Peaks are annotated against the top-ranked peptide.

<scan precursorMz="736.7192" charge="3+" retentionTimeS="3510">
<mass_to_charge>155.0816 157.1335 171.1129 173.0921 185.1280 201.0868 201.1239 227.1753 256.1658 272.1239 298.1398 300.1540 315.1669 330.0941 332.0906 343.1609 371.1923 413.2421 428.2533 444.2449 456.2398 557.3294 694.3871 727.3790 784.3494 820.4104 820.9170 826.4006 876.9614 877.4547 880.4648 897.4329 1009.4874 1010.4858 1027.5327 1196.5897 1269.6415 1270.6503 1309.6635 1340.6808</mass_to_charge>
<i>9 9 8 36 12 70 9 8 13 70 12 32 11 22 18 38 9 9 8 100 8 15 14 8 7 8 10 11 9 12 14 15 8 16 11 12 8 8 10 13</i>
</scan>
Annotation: 444.2449 is y4; 557.3294 is y5 +I; 694.3871 is y6 +H; 880.4648 is y7 +W; 1027.5327 is y8 +F; 1269.6415 is y10 +NQ; 1340.6808 is y11 +A; 727.3790 is y12++ +I; 820.4104 is y14++ +AD; 876.9614 is y15++ +L; 201.0868 is b2 +AE; 272.1239 is b3 +A; 343.1609 is b4 +A; 456.2398 is b5 +I; 173.0921 is a2; 315.1669 is a4; 428.2533 is a5; 157.1335 is internal AI-CO; 185.1280 is internal AI; 227.1753 is internal IL; 256.1658 is internal AAI; 298.1398 is internal PAE; 300.1540 is internal LAD; 371.1923 is internal ADIA; 413.2421 is internal ILAD; 820.9170 is y14++ M+1; 1270.6503 is y10 M+1
Best hit: AEAAILADIANQFWHIPAEK - 50% / AEAAIIADIANQFWHIPAEK - 50%
The I/L forms fit the peaks equally well.
Precursor neutral mass: 2207.136 Da

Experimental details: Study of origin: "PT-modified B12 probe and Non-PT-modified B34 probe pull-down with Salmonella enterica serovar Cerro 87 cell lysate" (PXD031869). Organism of origin: Salmonella enterica subsp. enterica serovar Cerro. Enzyme: trypsin. Acquired on Q Exactive.